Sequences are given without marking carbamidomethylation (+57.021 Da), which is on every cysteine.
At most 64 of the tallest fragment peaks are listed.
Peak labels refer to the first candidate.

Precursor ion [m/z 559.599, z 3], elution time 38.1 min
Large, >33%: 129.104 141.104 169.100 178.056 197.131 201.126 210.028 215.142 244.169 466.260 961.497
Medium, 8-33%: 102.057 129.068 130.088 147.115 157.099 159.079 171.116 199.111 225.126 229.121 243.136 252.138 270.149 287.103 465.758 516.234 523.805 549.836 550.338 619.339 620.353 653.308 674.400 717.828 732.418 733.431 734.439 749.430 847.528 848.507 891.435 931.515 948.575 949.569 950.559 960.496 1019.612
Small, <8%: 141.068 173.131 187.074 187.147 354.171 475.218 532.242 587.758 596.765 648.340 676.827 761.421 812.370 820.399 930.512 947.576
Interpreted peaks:
ion	m/z
y1 +K	147.115
y7	812.370
y8(2+) +H	475.218
y9(2+) +N	532.242
y10(2+) +E	596.765
y11(2+) +L	653.308
y12(2+) +E	717.828
b2 +EI	243.136
y1-18	129.104
y1-17	130.088
y2-17	201.126
y10-18(2+)	587.758
b2-18	225.126
b3-18	354.171
a1	102.057
a2	215.142
Possible sequences: {"EIELENHFENM[+15.9949]GAK": 0.99}
Calculated mass: 1675.7512 Da | Backbone bonds with an ion: 7 of 13 | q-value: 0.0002 | Protein: Chaperonin GroEL (groL, A0A5F0MH59) | Protein positions: 58-71 | Taxon: Carnobacterium divergens | Residues whose order the peaks leave open: E1-I2, F8-A13

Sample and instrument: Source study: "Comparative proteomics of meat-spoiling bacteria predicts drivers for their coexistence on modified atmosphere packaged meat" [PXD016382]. Conditions of this sample: material: bacterial cells; medium: meat simulation medium; time: exponential growth phase. The peptides result from digestion with trypsin. Recorded with HCD fragmentation (instrument: Q Exactive HF-X).